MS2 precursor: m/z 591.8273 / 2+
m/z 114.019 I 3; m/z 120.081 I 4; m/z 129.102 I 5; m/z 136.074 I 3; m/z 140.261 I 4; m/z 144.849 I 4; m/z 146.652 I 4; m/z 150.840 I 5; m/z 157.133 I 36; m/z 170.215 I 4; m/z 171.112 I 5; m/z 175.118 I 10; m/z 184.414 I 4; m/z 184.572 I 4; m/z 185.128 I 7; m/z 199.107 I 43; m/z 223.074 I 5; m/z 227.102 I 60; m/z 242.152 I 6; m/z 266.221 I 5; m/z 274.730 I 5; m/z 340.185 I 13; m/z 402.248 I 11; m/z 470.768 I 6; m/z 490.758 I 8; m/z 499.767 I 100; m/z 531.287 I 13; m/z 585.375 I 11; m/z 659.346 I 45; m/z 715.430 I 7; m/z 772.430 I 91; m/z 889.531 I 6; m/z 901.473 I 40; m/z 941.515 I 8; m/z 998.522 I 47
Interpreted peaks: 175.118 (y1 +R), 402.248 (y3 +QV), 531.287 (y4 +E), 659.346 (y5 +Q), 772.430 (y6 +L), 901.473 (y7 +E), 998.522 (y8 +P), 499.767 (y8^2), 185.128 (b2 +AL), 490.758 (y8-H2O^2), 157.133 (a2), 199.107 (internal PE-CO), 227.102 (internal PE), 242.152 (internal LQ), 340.185 (internal LPE)
Possible peptides:
1) ALPELQEQVR (confidence 99%)
Modified residues: none
Calculated mass: 1181.6404 Da
Intensity explained: 84%
Cleavages seen: 7 of 9
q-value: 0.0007
Organism: Mus musculus
Observed mass: 1181.640 Da
Order not shown by the fragments: A1-L2, Q8-V9

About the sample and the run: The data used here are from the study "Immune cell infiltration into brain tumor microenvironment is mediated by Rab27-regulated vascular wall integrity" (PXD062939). Source organism: Mus musculus. The study asks how the small GTPase Rab27 shapes brain vascular integrity and immune cell entry into brain tumors. CD31-positive endothelial cells were sorted from brains of Rab27a/b double heterozygous and double knockout mice, from normal brain and from GL261 glioma tumors, and compared by label-free proteomics. The sample: genotype: Rab27a/b double heterozygous; time: 3 months of age. Proteins were cut into peptides with trypsin. Recorded on Orbitrap Fusion.